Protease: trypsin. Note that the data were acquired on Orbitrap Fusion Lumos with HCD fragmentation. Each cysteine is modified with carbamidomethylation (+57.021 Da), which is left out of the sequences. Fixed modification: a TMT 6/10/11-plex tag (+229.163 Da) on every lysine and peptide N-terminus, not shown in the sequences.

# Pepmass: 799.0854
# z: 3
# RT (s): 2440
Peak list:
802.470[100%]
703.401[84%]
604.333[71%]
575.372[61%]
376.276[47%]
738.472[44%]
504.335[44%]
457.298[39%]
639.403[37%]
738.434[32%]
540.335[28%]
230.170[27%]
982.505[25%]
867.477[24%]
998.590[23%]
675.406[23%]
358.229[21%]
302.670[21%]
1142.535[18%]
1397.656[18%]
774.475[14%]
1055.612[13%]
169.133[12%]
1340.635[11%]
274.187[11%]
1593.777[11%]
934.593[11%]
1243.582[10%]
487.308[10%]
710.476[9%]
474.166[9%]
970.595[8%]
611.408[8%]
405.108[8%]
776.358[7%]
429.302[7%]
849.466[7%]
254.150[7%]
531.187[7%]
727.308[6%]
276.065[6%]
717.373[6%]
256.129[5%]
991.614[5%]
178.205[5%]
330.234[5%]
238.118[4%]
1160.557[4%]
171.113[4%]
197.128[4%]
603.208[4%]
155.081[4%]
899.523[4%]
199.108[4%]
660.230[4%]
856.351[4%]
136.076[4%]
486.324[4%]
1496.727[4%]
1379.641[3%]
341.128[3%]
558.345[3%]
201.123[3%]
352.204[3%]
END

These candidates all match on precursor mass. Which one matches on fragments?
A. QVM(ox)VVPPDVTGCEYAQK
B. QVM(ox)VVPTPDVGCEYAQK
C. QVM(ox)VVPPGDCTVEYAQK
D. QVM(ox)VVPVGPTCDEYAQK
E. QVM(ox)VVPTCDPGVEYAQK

Choice D, QVM(ox)VVPVGPTCDEYAQK.

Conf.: 0.99
Labelled peaks: y1 376.276, y2 504.335, y3 575.372, y4 738.434, y5 867.477, y6 982.505, y7 1142.535, y8 1243.582, y9 1340.635, y10 1397.656, y11 1496.727, y12 1593.777, b1 358.229, b2 457.298, b3 604.333, b4 703.401, b5 802.470, b6 899.523, b7 998.590, b8 1055.612, y2-H2O 486.324, y2-NH3 487.308, y3-NH3 558.345, y5-H2O 849.466, y10-H2O 1379.641, b3-CH4SO 540.335, b4-CH4SO 639.403, b5-CH4SO 738.472, b7-CH4SO 934.593, b8-CH4SO 991.614, a1 330.234, a2 429.302, a4 675.406, a5 774.475, a7 970.595, internal-GP 155.081, internal-VP-CO 169.133, internal-PT-CO 171.113, internal-VP 197.128, internal-PT 199.108, internal-GPT-H2O 238.118, internal-PVG 254.150, internal-GPT 256.129, internal-CD 276.065, internal-CDE 405.108, internal-PTCD 474.166, internal-PTCDE 603.208, immonium Y 136.076, tag ion 230.170